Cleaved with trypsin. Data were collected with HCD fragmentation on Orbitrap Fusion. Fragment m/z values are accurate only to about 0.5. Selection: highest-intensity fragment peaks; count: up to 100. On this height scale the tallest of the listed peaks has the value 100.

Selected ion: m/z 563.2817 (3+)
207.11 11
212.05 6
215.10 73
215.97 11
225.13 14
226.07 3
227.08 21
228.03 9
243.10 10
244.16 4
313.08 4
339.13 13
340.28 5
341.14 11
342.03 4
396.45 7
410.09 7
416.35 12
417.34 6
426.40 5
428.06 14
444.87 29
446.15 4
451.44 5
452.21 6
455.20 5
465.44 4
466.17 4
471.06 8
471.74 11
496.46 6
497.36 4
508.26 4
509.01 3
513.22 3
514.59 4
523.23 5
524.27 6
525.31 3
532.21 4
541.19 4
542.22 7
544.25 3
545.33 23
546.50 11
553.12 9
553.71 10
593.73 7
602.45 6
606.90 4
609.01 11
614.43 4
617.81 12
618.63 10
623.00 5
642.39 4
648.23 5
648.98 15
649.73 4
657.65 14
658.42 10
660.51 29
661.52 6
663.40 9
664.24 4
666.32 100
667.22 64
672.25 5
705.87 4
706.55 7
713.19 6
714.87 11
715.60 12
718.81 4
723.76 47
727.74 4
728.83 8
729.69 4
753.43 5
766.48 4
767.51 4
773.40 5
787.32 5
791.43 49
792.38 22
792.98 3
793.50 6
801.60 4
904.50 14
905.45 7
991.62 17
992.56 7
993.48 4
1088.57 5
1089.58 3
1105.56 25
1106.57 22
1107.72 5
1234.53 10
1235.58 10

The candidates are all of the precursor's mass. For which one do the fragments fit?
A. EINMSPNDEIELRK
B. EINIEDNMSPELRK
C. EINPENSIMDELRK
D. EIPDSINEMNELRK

C fits best. Matched b and y ions stand at 10 for A, 8 for B, 15 for C and 8 for D.

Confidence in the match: very strong
Peak identities:
* 215.10 = a2
* 225.13 = b2-H2O
* 243.10 = b2
* 339.13 = b3-H2O
* 416.35 = y3
* 444.87 = y11³⁺
* 496.46 = y8²⁺
* 545.33 = y4
* 553.71 = y9²⁺
* 609.01 = y10-H2O²⁺
* 617.81 = y10²⁺
* 642.39 = y5-H2O
* 660.51 = y5
* 661.52 = y5+i
* 666.32 = y11²⁺
* 723.76 = y12²⁺
* 773.40 = y6-H2O
* 791.43 = y6
* 792.38 = y6+i
* 904.50 = y7
* 905.45 = y7+i
* 991.62 = y8
* 992.56 = y8+i
* 1105.56 = y9
* 1234.53 = y10